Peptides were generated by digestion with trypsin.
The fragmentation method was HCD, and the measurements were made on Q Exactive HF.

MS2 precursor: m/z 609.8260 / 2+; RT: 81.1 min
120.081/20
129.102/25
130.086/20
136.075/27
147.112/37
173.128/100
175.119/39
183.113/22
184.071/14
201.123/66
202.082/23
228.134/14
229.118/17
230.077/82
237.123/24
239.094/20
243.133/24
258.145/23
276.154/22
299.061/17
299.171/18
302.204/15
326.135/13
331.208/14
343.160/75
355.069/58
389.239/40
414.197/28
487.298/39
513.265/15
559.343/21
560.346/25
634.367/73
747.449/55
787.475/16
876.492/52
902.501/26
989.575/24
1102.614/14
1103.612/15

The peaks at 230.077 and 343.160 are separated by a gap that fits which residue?
A residue mass of 113.084, that of leucine or isoleucine (L/I), matches the observed gap of 113.083.

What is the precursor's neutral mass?
Computed: 1217.637 Da. Method: (m/z − 1.00728) × 2.

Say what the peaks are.
y1 +R = 175.12, y3 +GV = 331.21, y5 +GV = 487.30, y6 +F = 634.37, y7 +I = 747.45, y8 +E = 876.49, y9 +L = 989.58, b2 +ND = 230.08, b3 +L = 343.16, b3-NH3 = 326.14, a2 = 202.08, internal-DL-CO = 201.12, internal-DL = 229.12, internal-LE = 243.13, imm(F) = 120.08

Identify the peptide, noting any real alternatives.
NDLEIFGVGVR
Certainty: 99%

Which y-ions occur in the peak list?
y1, y3, y5, y6, y7, y8 and y9.